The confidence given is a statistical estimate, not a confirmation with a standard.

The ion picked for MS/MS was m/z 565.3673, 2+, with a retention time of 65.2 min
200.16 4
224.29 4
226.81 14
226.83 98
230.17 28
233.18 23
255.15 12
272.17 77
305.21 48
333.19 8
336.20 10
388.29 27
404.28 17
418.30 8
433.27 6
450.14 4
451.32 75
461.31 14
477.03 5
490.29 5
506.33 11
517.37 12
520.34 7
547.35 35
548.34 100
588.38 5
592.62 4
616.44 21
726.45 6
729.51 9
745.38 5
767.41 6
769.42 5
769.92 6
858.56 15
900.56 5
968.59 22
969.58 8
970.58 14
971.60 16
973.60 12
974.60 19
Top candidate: (tmtpro)-VIVLEPR (confidence 0.75); else (tmtpro)-VLVLEPR (confidence 0.20)
These differ only by I and L, which have the same mass.
Ions assigned, taking the likeliest candidate:
255.15,y2-NH3+
272.17,y2+
305.21,intact tag
404.28,b1+
517.37,b2+
616.44,b3+
726.45,y6+
729.51,b4+
858.56,b5+

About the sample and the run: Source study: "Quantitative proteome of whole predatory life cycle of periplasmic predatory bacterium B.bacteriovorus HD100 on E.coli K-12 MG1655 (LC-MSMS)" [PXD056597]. Origin (species): Bdellovibrio bacteriovorus HD100. The digesting enzyme was trypsin. Instrument for these spectra: Orbitrap Fusion Lumos.